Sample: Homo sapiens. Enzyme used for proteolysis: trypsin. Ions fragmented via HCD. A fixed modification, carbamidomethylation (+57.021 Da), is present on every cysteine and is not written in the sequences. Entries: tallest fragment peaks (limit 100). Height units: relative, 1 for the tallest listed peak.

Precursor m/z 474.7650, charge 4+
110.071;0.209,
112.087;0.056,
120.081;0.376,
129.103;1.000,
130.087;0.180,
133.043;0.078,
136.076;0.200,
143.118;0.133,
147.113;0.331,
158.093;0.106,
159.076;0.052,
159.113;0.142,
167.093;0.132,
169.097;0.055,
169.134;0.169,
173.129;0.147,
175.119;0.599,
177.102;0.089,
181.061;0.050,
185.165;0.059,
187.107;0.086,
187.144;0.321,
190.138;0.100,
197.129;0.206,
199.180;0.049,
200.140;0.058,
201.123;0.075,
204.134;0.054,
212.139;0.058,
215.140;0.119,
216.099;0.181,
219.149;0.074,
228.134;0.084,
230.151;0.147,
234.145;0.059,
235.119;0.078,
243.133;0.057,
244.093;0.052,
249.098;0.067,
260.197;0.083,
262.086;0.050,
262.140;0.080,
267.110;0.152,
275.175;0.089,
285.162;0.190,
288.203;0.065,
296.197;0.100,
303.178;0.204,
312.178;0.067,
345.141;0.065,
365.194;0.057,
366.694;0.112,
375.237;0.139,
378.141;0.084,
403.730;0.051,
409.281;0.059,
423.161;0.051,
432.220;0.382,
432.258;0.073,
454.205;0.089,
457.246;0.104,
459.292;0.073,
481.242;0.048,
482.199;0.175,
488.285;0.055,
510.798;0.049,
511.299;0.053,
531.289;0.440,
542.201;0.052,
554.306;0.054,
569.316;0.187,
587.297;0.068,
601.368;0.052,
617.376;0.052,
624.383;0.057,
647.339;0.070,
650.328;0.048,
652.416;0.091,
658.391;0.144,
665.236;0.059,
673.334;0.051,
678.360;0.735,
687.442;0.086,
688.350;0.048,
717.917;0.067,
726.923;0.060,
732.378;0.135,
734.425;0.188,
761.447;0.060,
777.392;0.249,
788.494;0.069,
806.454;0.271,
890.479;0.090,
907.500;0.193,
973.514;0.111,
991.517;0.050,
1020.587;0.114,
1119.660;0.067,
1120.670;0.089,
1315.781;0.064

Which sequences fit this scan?
1. VSQEHPVVLTKFVEGAR: very high

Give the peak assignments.
110.071: Imm-H; 112.087: Imm-R-NH3; 120.081: Imm-F; 158.093: y1-NH3; 159.113: a2; 169.097: b2-H2O; 175.119: y1; 187.107: b2; 296.197: internal PVV; 303.178: y3; 345.141: internal SQE; 403.730: y7++; 409.281: internal PVVL; 432.220: y4; 482.199: internal SQEH; 510.798: y9++; 511.299: y9++ isotope; 531.289: y5; 658.391: y12++; 678.360: y6; 717.917: y13-H2O++; 726.923: y13++; 777.392: b7; 806.454: y7; 890.479: y8-NH3; 907.500: y8; 1020.587: y9; 1119.660: y10; 1120.670: y10 isotope; 1315.781: y12

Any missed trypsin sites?
1: after K11.

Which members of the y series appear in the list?
y1, y3, y4, y5, y6, y7, y8, y9, y10, y12 and y13.

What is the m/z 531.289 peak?
The peak at m/z 531.289 comes from y5, that is, the last 5 residues (VEGAR), charge 1+.